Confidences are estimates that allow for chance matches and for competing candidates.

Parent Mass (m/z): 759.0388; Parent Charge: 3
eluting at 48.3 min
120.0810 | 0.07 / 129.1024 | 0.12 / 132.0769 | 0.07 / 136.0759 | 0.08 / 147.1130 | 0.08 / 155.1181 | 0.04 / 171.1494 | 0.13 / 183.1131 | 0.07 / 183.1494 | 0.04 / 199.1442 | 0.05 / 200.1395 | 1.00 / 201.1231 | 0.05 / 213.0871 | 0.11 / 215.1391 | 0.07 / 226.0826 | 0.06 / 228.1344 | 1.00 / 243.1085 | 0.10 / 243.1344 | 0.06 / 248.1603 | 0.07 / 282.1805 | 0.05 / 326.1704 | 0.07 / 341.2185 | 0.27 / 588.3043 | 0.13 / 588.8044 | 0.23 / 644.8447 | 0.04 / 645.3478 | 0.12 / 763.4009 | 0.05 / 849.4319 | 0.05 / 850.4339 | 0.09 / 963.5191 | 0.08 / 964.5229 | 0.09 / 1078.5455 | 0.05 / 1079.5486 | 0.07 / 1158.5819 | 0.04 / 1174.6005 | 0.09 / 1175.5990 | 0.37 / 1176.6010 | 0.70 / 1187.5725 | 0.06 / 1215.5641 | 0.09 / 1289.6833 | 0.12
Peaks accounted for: 120.0810 is imm. F | 129.1024 is y1-H2O | 147.1130 is y1 | 200.1395 is y2-H2O | 201.1231 is y2-NH3 | 215.1391 is a2 | 243.1344 is b2
Assignment: LENFSIVDC(+57.02)GLHDGGGVSSLAK
Confidence in the match: 0.60

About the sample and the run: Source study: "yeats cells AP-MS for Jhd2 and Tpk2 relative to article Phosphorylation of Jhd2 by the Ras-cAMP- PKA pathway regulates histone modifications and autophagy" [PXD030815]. Origin (species): Saccharomyces cerevisiae. Protease for the digest: trypsin. Acquisition details: instrument Q Exactive HF, fragmentation HCD.